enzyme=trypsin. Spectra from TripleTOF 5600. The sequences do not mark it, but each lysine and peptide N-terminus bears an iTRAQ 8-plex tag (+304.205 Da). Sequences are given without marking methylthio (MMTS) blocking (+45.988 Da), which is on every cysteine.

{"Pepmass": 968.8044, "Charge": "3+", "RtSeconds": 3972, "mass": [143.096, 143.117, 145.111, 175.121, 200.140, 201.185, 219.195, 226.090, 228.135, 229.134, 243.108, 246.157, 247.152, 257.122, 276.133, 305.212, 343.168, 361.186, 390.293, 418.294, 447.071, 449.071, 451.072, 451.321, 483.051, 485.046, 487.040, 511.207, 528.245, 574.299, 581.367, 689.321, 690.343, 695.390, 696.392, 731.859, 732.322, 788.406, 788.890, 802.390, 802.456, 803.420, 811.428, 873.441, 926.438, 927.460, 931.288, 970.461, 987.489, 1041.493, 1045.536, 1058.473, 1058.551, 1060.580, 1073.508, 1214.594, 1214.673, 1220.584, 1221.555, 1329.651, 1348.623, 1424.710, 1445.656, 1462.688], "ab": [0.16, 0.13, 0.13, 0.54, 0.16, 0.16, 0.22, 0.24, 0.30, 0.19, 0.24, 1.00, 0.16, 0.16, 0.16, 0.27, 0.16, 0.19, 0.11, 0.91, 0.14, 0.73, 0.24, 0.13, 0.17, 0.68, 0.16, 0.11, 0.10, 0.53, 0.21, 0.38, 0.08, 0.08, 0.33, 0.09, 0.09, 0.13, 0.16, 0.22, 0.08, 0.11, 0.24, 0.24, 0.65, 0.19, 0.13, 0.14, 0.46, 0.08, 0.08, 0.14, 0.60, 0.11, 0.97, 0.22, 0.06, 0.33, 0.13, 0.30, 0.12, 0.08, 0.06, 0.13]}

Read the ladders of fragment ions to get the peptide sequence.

For precursor m/z 968.8044 and charge 3+: neutral mass 2903.391 Da.

y series, read from the C-terminus, starting from water plus a proton (19.018):
y1 175.121: +156.103 = R
y2 246.157: +71.036 = A
y3 361.186: +115.029 = D
y5 574.299: +213.113 = perhaps G + R, or N + V (order unknown)
y6 689.321: +115.022 = D
y7 802.390: +113.069 = L/I
y8 873.441: +71.051 = A
y9 987.489: +114.048 = N
y ion 1329.651: +342.162 = perhaps R + W (order unknown)
From the last y ion up to MH+: 1574.75 = a gap that this step does not resolve

b ladder, read from the N-terminal end, beginning with a proton (1.007):
b1 418.294: +417.287 = L/I with the terminal +304.21
b2 581.367: +163.073 = Y
b3 696.392: +115.025 = D
b4 811.428: +115.036 = D
b5 926.438: +115.010 = D
b6 1073.508: +147.070 = F
b7 1220.584: +147.076 = F
b8 1348.623: +128.039 = Q

b 1348.623 plus y 1329.651 differs from the neutral mass plus two protons by 227.13 = perhaps A + R, or L/I + N, or Q + V (order unknown)

Reading, N- to C-terminus: LYDDDFFQ<gap 227.13><gap 342.162>NALD<gap 213.113>DAR (unresolved stretches are given as masses). L stands for leucine or isoleucine, which have the same mass.

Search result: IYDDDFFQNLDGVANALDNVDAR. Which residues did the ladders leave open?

The gap of 227.13 is NL, calculated 227.127.
The gap of 342.162 is DGVA, calculated 342.154.
The gap of 213.113 is NV, calculated 213.111.
Calculated mass 2903.388 Da; observed 2903.391 Da.

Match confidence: almost certain, 99%
Peak labels: y1 (175.121), int(NL-CO) (200.140), int(NL) (228.135), y2-NH3 (229.134), int(QN) (243.108), y2 (246.157), tag ion (305.212), y3-H2O (343.168), y3 (361.186), b1 (418.294), y5 (574.299), b2 (581.367), y6 (689.321), b3 (696.392), y7 (802.390), b4 (811.428), y8 (873.441), b5 (926.438), y9-NH3 (970.461), y9 (987.489), y10-NH3 (1041.493), b6 (1073.508), y12 (1214.594), b7 (1220.584), y13 (1329.651), b8 (1348.623), y14-H2O (1424.710), b9-NH3 (1445.656), b9 (1462.688)